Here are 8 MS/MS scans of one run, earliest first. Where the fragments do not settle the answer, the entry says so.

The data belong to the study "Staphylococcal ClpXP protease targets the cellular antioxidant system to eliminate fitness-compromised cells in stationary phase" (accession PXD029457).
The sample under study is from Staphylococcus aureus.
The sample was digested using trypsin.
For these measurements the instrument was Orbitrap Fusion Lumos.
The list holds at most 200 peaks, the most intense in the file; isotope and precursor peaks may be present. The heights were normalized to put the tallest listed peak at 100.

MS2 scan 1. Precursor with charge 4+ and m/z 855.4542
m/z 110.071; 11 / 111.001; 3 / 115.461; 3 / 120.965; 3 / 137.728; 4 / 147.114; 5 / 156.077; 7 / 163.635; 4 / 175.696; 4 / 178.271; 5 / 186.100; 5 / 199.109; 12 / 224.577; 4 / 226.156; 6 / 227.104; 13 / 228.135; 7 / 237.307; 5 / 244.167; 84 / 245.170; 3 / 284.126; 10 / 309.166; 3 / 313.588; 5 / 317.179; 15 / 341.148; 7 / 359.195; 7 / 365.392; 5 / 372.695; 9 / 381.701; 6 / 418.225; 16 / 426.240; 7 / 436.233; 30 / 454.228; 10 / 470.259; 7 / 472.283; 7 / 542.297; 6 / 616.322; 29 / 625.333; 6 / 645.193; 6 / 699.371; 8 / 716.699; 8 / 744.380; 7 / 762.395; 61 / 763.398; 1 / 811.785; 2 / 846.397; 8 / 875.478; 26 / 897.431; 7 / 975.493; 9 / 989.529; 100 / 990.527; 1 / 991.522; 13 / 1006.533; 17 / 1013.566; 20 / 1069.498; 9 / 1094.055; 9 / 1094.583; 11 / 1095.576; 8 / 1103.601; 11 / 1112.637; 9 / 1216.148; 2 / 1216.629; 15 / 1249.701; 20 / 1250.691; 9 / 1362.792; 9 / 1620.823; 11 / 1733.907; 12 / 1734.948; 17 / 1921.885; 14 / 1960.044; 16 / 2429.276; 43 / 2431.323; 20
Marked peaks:
y1: 147.114
y2: 244.167
y3: 359.195
y4: 472.283
y9: 1013.566
y10: 1112.637
y11: 1249.701
y12: 1362.792
y16: 1734.948
y30+++: 1094.583
b3: 436.233
b6: 762.395
b6++: 381.701
b7: 875.478
b8: 989.529
y2-H2O: 226.156
y18-NH3: 1960.044
b3-H2O: 418.225
b5-H2O: 616.322
b6-H2O: 744.380
b6-H2O++: 372.695
int PT: 199.109
int PE: 227.104
int LN: 228.135
int PEG: 284.126
int NPE: 341.148
immonium H: 110.071
y2 M+1: 245.170
b6 M+1: 763.398
b8 M+1: 990.527
Top candidate: HQK[Acetyl]PTQLNPEGGILETEAAIHVSNVQLLDPK
Probability correct: 35%
Observed mass: 3417.788 Da

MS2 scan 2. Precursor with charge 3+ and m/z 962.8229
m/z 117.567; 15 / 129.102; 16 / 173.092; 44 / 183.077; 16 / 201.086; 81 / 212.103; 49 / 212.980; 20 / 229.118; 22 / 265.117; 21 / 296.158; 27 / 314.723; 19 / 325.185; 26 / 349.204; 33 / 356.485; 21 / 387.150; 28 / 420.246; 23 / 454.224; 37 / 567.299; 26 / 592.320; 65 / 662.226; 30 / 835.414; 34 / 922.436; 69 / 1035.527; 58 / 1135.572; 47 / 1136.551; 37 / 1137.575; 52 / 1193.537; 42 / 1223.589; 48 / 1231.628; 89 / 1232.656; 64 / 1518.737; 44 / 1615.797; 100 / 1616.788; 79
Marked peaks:
y5: 592.320
y8: 835.414
y9: 922.436
y10: 1035.527
y12: 1231.628
y15: 1518.737
y16: 1615.797
y22++: 1135.572
y1-H2O: 129.102
a2: 265.117
int EA-CO: 173.092
int EA-H2O: 183.077
int EA: 201.086
int PN: 212.103
int PNI: 325.185
int PNIE: 454.224
y16 M+1: 1616.788
Top candidate: EYPNIEIVAIEPEASPVLSGGEPGPH[Carbamidomethyl]K
Probability correct: 35%
Observed mass: 2885.447 Da

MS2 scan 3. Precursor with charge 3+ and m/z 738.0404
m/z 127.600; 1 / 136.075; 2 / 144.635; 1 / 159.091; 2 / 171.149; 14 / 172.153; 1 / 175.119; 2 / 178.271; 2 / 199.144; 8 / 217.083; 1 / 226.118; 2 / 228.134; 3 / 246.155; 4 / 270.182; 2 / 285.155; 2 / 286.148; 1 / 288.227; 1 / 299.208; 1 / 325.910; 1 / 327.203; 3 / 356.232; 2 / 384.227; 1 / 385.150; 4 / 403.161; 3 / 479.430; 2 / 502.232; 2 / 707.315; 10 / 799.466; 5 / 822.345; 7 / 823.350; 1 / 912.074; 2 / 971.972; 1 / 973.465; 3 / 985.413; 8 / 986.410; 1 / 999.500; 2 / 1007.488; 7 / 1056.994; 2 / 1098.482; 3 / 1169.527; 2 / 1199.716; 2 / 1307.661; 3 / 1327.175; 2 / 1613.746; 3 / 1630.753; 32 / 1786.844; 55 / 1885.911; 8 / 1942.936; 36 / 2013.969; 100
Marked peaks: none
Top candidate: no peptide assigned
Observed mass: 2211.099 Da

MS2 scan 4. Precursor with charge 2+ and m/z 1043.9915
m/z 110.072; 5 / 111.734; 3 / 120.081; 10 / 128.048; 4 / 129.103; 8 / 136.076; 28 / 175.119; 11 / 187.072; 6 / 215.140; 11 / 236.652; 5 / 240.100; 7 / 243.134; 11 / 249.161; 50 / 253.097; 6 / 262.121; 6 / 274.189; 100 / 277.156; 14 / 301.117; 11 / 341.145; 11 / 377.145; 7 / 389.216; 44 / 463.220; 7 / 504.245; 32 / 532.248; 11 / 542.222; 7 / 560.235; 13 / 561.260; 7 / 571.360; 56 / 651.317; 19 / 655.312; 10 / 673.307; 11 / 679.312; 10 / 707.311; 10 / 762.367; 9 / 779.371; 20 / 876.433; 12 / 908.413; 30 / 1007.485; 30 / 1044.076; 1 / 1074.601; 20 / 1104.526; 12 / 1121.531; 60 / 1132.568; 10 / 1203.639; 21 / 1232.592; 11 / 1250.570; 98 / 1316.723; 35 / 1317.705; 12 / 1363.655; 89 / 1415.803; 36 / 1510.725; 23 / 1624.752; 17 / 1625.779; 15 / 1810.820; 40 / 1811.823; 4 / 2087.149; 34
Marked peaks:
y1: 175.119
y2: 274.189
y3: 389.216
y4: 504.245
y5: 651.317
y6: 779.371
y7: 908.413
y8: 1007.485
y9: 1121.531
y10: 1250.570
y11: 1363.655
y12: 1510.725
y13: 1624.752
y15: 1810.820
b2: 277.156
b4: 463.220
b5-NH3: 560.235
b6-NH3: 707.311
a2: 249.161
int AD: 187.072
int LE-CO: 215.140
int LE: 243.134
int NF: 262.121
int ADN: 301.117
int DNF: 377.145
immonium F: 120.081
immonium Y: 136.076
y15 M+1: 1811.823
Top candidate: YIADNFLENVEQFN[Deamidated]DVR
Probability correct: 99%
Modified residues: deamidation on N14
Elemental formula: C93H135N23O32
Explained intensity: 67%
Observed mass: 2085.968 Da

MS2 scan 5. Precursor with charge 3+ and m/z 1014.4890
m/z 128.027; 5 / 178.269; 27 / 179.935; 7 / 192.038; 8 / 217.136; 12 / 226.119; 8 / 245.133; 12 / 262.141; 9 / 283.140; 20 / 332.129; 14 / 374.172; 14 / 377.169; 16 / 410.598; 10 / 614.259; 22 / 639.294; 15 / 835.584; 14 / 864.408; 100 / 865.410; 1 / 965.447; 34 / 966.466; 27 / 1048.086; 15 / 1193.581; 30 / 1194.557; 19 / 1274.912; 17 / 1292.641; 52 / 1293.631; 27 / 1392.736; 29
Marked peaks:
y2: 262.141
y3: 377.169
y5: 639.294
y7: 864.408
y10: 1193.581
y11: 1292.641
b2: 245.133
b3: 374.172
b8: 965.447
a2: 217.136
int PQ: 226.119
int PNA: 283.140
int PSM[Oxidation]: 332.129
int PSM[Oxidation]PNA: 614.259
y7 M+1: 865.410
Top candidate: MLEDLSFEAPSM[Oxidation]PNAVVDITPQYVDDK isolated at M+1
Probability correct: 85%
Modified residues: oxidation on M12
Elemental formula: C133H206N30O47S2
Explained intensity: 64%
Observed mass: 3040.445 Da (M+1 peak)

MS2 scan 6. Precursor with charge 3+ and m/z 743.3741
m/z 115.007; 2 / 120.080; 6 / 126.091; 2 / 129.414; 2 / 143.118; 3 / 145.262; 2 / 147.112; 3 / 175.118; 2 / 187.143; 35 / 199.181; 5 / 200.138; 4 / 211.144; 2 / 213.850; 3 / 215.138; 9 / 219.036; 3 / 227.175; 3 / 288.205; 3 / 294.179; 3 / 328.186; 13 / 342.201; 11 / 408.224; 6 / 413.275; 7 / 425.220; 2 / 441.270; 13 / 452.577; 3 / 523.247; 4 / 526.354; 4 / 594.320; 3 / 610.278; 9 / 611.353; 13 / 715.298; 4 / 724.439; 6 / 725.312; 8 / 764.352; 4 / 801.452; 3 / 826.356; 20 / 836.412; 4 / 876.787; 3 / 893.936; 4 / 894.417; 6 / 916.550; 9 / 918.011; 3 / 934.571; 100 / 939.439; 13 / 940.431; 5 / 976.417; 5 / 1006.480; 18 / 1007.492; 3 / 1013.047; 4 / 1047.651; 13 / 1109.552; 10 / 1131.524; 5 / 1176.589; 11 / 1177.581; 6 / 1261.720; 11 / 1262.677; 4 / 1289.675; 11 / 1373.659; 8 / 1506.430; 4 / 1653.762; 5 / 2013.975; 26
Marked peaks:
y1: 147.112
y2: 294.179
y3: 408.224
y4: 523.247
y5: 610.278
y6: 725.312
y7: 826.356
y8: 939.439
y10: 1109.552
y12: 1373.659
y15++: 836.412
y16++: 893.936
y18: 2013.975
b2: 215.138
b9: 1006.480
b11: 1176.589
b12: 1289.675
a2: 187.143
int LL-CO: 199.181
int LL: 227.175
immonium F: 120.080
b9 M+1: 1007.492
Top candidate: TLNIDNAIEIGLLTDSDNFK with a sodium ion in place of a proton (+21.982 Da); the site is not settled
Probability correct: 90%
Observed mass: 2227.100 Da

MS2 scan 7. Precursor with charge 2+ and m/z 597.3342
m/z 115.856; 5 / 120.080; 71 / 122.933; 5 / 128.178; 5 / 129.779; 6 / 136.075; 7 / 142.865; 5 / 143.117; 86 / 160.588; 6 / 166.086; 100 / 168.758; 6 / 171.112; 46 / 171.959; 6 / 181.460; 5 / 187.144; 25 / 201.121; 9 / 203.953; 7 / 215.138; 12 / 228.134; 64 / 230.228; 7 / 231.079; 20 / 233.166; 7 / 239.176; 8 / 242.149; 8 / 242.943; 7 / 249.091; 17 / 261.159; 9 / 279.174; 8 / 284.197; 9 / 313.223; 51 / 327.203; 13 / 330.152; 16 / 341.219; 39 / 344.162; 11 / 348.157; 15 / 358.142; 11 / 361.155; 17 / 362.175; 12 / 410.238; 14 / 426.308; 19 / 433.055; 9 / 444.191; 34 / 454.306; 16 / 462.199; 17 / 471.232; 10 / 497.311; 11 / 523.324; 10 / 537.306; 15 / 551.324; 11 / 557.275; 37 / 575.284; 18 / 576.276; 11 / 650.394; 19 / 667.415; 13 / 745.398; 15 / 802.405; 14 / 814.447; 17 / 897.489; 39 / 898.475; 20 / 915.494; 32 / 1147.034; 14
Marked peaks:
y1: 166.086
y2: 279.174
b2: 171.112
b3: 228.134
b4: 341.219
b5: 454.306
b7: 667.415
b8: 814.447
b9: 915.494
y2-H2O: 261.159
b6-NH3: 551.324
b7-NH3: 650.394
b9-H2O: 897.489
b9-NH3: 898.475
a2: 143.117
a4: 313.223
a5: 426.308
int TL-CO: 187.144
int TL: 215.138
int M[Oxidation]T-H2O: 231.079
int M[Oxidation]T: 249.091
int LGI: 284.197
int INV: 327.203
int M[Oxidation]TL-H2O: 344.162
int VM[Oxidation]T: 348.157
int NVM[Oxidation]: 361.155
int M[Oxidation]TL: 362.175
int NVM[Oxidation]T: 462.199
immonium F: 120.080
Top candidate: GLGIINVM[Oxidation]TLF
Probability correct: 99%
Modified residues: oxidation on M8
Elemental formula: C55H92N12O15S
Explained intensity: 70%
Observed mass: 1192.654 Da
Peptide ends: one end was not made by the enzyme

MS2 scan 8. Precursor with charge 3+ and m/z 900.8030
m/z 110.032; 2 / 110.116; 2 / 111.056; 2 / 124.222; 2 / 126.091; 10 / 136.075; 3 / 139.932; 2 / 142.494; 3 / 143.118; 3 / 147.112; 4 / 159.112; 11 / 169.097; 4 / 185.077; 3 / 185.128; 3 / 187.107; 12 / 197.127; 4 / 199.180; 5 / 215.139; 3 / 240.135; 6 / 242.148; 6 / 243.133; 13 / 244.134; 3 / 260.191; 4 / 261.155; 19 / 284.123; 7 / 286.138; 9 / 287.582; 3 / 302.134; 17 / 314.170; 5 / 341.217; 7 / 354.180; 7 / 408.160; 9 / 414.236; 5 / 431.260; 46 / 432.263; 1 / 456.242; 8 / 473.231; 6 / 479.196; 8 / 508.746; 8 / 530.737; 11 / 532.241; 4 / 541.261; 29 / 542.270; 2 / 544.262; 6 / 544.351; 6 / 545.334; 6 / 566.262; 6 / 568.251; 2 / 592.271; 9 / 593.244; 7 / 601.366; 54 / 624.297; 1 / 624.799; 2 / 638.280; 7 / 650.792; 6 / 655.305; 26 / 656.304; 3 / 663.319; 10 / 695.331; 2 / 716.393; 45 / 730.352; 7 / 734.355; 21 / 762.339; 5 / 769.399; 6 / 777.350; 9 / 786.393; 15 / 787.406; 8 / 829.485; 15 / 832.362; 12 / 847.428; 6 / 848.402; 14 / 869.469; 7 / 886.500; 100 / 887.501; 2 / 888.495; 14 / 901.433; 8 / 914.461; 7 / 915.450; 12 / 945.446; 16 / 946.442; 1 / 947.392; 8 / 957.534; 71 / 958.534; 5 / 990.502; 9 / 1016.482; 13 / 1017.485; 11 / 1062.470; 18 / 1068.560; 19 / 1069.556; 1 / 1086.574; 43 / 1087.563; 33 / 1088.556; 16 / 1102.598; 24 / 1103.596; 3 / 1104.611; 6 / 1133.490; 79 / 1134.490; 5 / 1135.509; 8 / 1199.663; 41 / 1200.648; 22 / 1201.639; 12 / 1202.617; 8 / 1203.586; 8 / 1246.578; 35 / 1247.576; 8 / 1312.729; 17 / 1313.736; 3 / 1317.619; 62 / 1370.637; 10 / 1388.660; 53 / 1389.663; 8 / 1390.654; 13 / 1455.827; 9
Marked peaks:
y1: 147.112
y2: 261.155
y3: 431.260
y4: 544.351
y5: 601.366
y6: 716.393
y7: 829.485
y8: 886.500
y9: 957.534
y10: 1086.574
y11: 1199.663
b2: 187.107
b3: 302.134
b6: 541.261
b7: 655.305
b11: 1133.490
b12: 1246.578
b13: 1317.619
b14: 1388.660
y3-NH3: 414.236
y8-NH3: 869.469
y10-H2O: 1068.560
b2-H2O: 169.097
b3-H2O: 284.123
b7-NH3: 638.280
b8-H2O: 734.355
b14-H2O: 1370.637
a2: 159.112
int AL: 185.128
int LE-CO: 215.139
int PAA: 240.135
int AGL: 242.148
int LE: 243.133
int GLD: 286.138
int LEA: 314.170
int GIK[Acetyl]: 341.217
int PAAN: 354.180
int PYM[Oxidation]: 408.160
int DGIK[Acetyl]: 456.242
int PYM[Oxidation]A: 479.196
int PYM[Oxidation]ALA: 663.319
immonium K(ac)-NH3: 126.091
immonium Y: 136.075
immonium K(ac): 143.118
y3 M+1: 432.263
b6 M+1: 542.270
b7 M+1: 656.304
y8 M+1: 887.501
y9 M+1: 958.534
y10-H2O M+1: 1069.556
b11 M+1: 1134.490
b12 M+1: 1247.576
b14 M+1: 1389.663
Top candidate: SVDPAANPYM[Oxidation]ALAAILEAGLDGIK[Acetyl]NK
Probability correct: 90%
Modified residues: oxidation on M10 and acetylation on K24
Elemental formula: C119H194N30O39S
Explained intensity: 67%
Observed mass: 2699.387 Da